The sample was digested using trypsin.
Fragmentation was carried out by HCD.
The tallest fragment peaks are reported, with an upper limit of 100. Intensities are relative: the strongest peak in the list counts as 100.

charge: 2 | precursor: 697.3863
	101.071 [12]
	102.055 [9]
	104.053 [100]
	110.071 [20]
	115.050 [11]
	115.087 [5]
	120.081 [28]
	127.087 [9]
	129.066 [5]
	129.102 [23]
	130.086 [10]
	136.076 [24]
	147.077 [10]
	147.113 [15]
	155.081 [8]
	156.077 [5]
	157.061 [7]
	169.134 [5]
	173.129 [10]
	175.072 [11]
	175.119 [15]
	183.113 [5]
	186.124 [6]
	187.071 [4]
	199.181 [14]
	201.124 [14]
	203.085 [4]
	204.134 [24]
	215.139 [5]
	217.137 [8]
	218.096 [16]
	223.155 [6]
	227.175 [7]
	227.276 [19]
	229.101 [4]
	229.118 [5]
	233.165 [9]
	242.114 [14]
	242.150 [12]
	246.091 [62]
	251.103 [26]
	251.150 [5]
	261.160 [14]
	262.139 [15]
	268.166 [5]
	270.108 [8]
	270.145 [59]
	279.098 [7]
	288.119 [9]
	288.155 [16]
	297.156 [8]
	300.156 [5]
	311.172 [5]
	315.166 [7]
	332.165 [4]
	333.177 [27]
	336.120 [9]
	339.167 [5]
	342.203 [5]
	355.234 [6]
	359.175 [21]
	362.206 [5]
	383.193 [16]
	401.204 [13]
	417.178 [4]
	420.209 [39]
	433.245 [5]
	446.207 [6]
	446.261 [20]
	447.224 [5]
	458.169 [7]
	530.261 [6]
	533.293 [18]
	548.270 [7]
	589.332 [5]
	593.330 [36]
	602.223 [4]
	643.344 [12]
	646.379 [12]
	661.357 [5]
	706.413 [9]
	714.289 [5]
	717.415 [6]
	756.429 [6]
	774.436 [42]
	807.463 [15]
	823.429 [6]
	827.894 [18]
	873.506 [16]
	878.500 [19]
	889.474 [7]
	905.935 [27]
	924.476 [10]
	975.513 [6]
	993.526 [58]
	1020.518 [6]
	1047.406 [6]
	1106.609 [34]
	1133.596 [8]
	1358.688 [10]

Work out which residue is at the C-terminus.
K, that is, lysine.

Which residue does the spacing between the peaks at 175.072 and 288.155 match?
It works out to 113.083, which fits leucine or isoleucine (L/I) (residue mass 113.084).

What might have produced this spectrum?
{"SSILDATIFLADK": "99%"}

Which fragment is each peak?
  120.081 imm. F
  129.102 y1-H2O
  130.086 y1-NH3
  147.077 a2
  147.113 y1
  157.061 b2-H2O
  175.072 b2
  262.139 y2
  270.108 DAT-H2O internal
  270.145 b3-H2O
  288.119 DAT internal
  288.155 b3
  300.156 LDA internal
  315.166 y3-H2O
  333.177 y3
  342.203 ILD internal
  362.206 TIF internal
  401.204 LDAT internal
  433.245 ATIF internal
  446.261 y4
  447.224 FLAD internal
  593.330 y5
  706.413 y6
  807.463 y7
  878.500 y8
  975.513 y9-H2O
  993.526 y9
  1106.609 y10

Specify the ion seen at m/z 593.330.
The peak at m/z 593.330 is the ion y5, which here means the last 5 residues (FLADK), charge 1+.

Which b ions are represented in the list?
b2 and b3.

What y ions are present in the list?
y1, y2, y3, y4, y5, y6, y7, y8, y9 and y10.